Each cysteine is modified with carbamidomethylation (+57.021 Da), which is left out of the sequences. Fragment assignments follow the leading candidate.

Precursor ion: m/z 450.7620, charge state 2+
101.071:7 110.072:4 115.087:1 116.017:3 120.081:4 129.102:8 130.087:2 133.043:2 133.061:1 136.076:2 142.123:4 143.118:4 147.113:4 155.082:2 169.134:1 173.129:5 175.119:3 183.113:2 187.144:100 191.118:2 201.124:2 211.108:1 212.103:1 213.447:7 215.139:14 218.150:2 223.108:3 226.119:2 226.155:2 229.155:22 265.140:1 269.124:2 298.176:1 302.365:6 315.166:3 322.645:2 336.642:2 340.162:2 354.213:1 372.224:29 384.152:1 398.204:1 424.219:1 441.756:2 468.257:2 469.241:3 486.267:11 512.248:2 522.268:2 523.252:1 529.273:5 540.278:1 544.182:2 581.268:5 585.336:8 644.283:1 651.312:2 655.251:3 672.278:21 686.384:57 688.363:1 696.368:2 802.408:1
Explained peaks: {"y1-H2O": 129.10, "y1-NH3": 130.09, "y1": 147.11, "internal PG": 155.08, "a2": 187.14, "y2-NH3": 201.12, "internal NP": 212.10, "b2": 215.14, "y2": 218.15, "internal PGA": 226.12, "internal NPG": 269.12, "b3-H2O": 298.18, "internal TVN": 315.17, "internal NPGA": 340.16, "y4-H2O": 354.21, "y4": 372.22, "parent-H2O(2+)": 441.76, "y5-NH3": 469.24, "y5": 486.27, "y6": 585.34, "y7": 686.38}
Top hit: TITVNPGAK
Probability correct: 0.99
PTMs: none; Mass error: +2.0 ppm; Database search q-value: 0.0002; Protein match: D-alanyl-D-alanine carboxypeptidase (dacB, A0A128MI71); Location: 180-188; Protein's organism: Legionella pneumophila; Residues the ladder does not order: T1-I2, P6-G7

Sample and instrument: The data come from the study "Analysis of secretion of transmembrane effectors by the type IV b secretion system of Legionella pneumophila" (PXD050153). Sample from Legionella pneumophila. Enzyme: trypsin. Setup: Q Exactive, HCD.